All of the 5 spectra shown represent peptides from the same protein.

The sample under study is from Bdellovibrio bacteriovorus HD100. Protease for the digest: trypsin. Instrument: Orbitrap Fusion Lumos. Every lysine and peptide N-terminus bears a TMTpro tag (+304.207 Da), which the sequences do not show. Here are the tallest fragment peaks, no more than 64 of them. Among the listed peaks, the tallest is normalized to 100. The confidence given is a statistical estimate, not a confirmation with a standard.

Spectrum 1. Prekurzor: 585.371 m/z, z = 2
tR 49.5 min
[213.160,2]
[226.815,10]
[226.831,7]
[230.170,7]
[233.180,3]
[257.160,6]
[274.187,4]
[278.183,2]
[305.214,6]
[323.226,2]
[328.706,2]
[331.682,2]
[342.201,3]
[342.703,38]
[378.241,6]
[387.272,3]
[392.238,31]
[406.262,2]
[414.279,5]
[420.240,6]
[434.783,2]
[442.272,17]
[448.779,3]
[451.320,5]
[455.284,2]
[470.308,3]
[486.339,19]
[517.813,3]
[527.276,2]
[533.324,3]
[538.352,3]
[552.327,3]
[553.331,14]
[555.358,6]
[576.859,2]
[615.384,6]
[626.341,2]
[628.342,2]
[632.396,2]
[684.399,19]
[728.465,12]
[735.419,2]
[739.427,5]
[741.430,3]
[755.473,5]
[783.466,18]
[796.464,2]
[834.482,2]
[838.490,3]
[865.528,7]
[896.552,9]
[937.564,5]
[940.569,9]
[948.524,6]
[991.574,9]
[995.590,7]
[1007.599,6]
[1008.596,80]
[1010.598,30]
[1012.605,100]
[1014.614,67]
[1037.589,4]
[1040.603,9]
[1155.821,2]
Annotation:
y2 +VR 274.187
y3 +I 387.272
y4 +V 486.339
y5 +E 615.384
y6 +I 728.465
b1 +H 442.272
b2 +I 555.358
b3 +E 684.399
b4 +V 783.466
b4++ 392.238
b5 +I 896.552
b5++ 448.779
y2-NH3 257.160
a1 414.279
a4 755.473
precursor-NH3++ 576.859
internal IEV 342.201
internal IEVI 455.284
whole tag 305.214
First choice: HIEVIVR (99%)

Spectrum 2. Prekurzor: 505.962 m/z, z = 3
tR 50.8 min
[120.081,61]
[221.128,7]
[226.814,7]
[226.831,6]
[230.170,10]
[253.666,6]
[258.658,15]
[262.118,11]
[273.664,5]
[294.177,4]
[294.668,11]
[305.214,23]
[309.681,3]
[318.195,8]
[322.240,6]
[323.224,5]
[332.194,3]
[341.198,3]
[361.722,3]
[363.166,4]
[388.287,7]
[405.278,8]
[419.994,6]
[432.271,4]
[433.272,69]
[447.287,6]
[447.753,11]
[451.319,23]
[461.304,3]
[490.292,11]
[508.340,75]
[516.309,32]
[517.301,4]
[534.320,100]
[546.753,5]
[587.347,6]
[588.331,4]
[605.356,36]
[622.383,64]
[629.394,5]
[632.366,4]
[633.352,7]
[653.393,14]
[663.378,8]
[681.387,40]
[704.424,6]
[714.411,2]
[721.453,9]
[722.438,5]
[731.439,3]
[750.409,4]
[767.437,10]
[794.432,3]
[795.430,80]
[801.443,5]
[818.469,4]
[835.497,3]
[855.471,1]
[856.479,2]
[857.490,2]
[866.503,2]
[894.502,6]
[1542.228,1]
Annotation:
y1 +K 451.319
y2 +G 508.340
y3 +N 622.383
y4 +V 721.453
y5 +N 835.497
b1 +Q 433.272
b2 +T 534.320
b3 +F 681.387
b4 +N 795.430
b5 +V 894.502
y3-NH3 605.356
y4-NH3 704.424
y5-NH3 818.469
b2-H2O 516.309
b3-H2O 663.378
a1 405.278
a3 653.393
a4 767.437
a5 866.503
internal FN 262.118
internal TFN 363.166
imm F 120.081
whole tag 305.214
First choice: QTFNVNGK (99%)

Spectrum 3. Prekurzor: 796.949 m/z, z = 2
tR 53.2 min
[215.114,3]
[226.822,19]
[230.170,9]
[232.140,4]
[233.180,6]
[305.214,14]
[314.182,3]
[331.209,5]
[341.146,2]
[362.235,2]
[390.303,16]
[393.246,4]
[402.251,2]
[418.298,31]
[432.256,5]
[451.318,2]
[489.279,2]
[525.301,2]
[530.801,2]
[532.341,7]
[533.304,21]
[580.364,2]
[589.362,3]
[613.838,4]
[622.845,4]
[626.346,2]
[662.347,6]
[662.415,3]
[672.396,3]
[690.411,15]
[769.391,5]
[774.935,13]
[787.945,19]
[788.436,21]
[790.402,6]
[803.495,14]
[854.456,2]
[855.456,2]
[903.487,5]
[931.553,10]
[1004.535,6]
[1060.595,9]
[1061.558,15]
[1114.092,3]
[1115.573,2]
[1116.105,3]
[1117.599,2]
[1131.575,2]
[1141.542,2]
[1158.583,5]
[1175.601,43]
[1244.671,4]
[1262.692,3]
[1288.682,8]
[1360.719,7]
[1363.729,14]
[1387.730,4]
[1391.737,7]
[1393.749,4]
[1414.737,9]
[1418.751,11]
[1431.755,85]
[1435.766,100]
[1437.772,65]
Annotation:
y2 +GR 232.140
y3 +V 331.209
y4 +T 432.256
y5 +T 533.304
y6 +E 662.347
y7 +Q 790.402
y8 +L 903.487
y9 +T 1004.535
y10 +G 1061.558
y11 +N 1175.601
b1 +I 418.298
b2 +N 532.341
b3 +G 589.362
b4 +T 690.411
b5 +L 803.495
b6 +Q 931.553
b7 +E 1060.595
b9 +TT 1262.692
y2-NH3 215.114
y3-NH3 314.182
y11-NH3 1158.583
b4-H2O 672.396
b9-H2O 1244.671
a1 390.303
a4 662.415
precursor-H2O++ 787.945
precursor-NH3++ 788.436
whole tag 305.214
First choice: INGTLQETTVGR (99%)

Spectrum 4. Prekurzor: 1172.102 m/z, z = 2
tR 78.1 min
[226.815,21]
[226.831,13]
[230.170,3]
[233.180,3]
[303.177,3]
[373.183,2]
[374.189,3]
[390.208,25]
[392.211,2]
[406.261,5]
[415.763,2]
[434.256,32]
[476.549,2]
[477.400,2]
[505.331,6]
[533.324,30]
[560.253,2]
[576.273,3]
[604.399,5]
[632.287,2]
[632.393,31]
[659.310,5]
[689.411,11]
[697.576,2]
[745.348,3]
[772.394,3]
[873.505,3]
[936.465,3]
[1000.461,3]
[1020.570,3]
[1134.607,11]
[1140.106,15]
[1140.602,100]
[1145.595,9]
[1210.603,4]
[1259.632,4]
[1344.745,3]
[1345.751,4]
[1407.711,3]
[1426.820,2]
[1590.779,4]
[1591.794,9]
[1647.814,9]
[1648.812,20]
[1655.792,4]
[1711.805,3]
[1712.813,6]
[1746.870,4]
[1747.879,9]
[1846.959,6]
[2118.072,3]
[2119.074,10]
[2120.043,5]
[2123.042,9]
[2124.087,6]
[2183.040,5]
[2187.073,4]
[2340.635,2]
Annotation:
y3 +GAR 303.177
y4 +S 390.208
y6 +AD 576.273
y16 1711.805
b1 +E 434.256
b2 +V 533.324
b3 +V 632.393
b4 +G 689.411
b6 +PS 873.505
b7 +F 1020.570
b8 +N 1134.607
b10 +PI 1344.745
y4-NH3 373.183
y7-CH4SO 659.310
y8-CH4SO 772.394
y11-CH4SO 1145.595
y12-CH4SO 1259.632
y15-CH4SO 1590.779
y16-CH4SO 1647.814
y17-CH4SO 1746.870
a1 406.261
a2 505.331
a3 604.399
precursor-CH4SO++ 1140.106
b10 isotope 1345.751
y16 isotope 1712.813
First choice: EVVGPSFNPIYIM[+15.9949]ADSGAR (99%)

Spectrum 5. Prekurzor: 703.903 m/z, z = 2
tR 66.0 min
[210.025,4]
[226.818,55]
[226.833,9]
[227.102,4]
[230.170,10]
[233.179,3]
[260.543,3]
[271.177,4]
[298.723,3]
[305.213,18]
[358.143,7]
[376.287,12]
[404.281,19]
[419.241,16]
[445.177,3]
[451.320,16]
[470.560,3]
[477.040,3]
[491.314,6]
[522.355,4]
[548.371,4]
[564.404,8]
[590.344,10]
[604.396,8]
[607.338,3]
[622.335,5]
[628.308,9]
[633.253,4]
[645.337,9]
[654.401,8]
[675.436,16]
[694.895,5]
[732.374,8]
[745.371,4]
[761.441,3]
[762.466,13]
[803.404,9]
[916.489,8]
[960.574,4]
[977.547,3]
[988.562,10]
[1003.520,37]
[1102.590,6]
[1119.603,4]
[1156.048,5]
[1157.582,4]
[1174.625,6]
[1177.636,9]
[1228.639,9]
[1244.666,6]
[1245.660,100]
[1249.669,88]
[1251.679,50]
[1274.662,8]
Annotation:
y3 +MIR 419.241
y5 +PE 645.337
y6 +S 732.374
y7 +A 803.404
y8 +L 916.489
y9 +S 1003.520
b1 +V 404.281
b2 +S 491.314
b3 +L 604.396
b4 +A 675.436
b5 +S 762.466
b7 +PE 988.562
b8 +M 1119.603
y2-NH3 271.177
y5-NH3 628.308
a1 376.287
precursor-H2O++ 694.895
internal PEM 358.143
internal SPEM 445.177
whole tag 305.213
First choice: VSLASPEMIR (99%)

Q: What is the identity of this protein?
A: DNA-directed RNA polymerase subunit beta' (rpoC, Q6MJ10).

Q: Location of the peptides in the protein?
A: VSLASPEMIR (22-31), INGTLQETTVGR (552-563), QTFNVNGK (691-698), EVVGPSFNPIYIMADSGAR (699-717), HIEVIVR (1232-1238).

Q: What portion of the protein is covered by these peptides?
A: 56 of 1375 residues (4%).